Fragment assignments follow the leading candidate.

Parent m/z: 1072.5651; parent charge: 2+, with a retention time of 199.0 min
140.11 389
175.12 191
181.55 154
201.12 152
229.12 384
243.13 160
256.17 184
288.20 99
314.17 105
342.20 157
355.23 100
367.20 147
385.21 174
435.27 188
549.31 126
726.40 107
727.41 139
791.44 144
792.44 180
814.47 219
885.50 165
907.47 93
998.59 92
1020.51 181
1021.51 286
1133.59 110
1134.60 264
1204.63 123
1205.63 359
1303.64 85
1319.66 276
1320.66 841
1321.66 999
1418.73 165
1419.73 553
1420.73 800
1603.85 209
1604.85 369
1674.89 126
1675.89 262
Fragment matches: 175.12 is y1+, 201.12 is a2+, 229.12 is b2+, 288.20 is y2+, 314.17 is internal-LEA, 342.20 is b3+, 355.23 is internal-AK(prop)V, 367.20 is internal-EAK(prop)-H2O, 385.21 is internal-EAK(prop), 435.27 is y3+, 549.31 is y4+, 726.40 is b6+, 791.44 is y6+, 1020.51 is y8+, 1133.59 is y9+, 1204.63 is y10+, 1319.66 is y11+, 1418.73 is y12+
Sequence: VELEAK(prop)VDALNDEINFLR - fairly high, 90%
PTMs: propionylation on K6
Molecular formula: C95H154N24O32
Cleavages seen: 12 of 17
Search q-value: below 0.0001
From protein: Keratin, type II cytoskeletal 7 (KRT7, P08729)
Organism: Homo sapiens

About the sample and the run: The study covers Escherichia coli and Homo sapiens. Recorded for this sample: strain: A549; material: cells; treatment: no fixation; dose: 1 mM labeling reagent; time: 30 min labeling; medium: Ham's F-12K with 10% FBS. Digested with trypsin. The fragmentation method was HCD, and the measurements were made on Orbitrap Eclipse.